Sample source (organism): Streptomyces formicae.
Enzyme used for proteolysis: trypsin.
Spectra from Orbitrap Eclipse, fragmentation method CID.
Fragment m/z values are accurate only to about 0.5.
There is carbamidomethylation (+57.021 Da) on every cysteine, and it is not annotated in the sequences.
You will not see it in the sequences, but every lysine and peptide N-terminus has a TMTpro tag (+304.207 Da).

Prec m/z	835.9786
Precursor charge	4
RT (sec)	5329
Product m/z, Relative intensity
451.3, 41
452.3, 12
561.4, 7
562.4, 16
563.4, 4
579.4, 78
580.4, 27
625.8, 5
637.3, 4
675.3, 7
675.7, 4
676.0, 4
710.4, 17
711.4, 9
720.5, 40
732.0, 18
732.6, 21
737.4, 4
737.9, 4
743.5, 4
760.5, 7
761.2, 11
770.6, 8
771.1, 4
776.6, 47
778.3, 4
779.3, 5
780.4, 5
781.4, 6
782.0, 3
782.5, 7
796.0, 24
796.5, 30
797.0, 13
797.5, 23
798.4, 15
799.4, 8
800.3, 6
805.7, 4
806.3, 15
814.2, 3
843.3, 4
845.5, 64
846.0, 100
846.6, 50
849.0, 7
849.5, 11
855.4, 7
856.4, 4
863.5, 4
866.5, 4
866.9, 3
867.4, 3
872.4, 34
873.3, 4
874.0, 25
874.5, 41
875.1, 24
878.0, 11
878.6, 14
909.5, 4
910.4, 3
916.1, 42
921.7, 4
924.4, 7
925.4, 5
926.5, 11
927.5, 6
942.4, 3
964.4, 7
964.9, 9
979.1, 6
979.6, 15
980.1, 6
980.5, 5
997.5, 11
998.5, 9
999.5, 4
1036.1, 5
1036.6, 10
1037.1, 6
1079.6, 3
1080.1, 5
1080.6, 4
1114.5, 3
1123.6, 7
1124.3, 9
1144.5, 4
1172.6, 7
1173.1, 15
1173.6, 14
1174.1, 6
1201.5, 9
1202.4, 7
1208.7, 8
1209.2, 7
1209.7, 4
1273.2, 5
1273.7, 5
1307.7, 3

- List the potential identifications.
    LVADKDVLGAVGPLNSSVAESMQK (prob. 99%)

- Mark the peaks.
  846.0 [b11++], 579.4 [y2], 874.5 [b12++], 451.3 [y1], 580.4 [y2 iso1], 796.0 [b10++], 732.0 [b8++], 710.4 [y3], 562.4 [y2-NH3], 979.6 [y6-H2O or b14++], 1173.1 [b18++], 452.3 [y1 iso1], 997.5 [y6], 926.5 [y5], 1036.6 [b15++], 998.5 [y6 iso1], 711.4 [y3 iso1], 1208.7 [b19++], 927.5 [y5 iso1], 563.4 [y2-NH3 iso1]

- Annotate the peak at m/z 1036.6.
  The peak at m/z 1036.6 belongs to b15++, i.e. the first 15 residues (LVADKDVLGAVGPLN), charge 2+.

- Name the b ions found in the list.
  b8, b10, b11, b12, b15, b18 and b19.

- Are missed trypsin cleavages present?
  Cleavage did not occur after K5; the total is 1.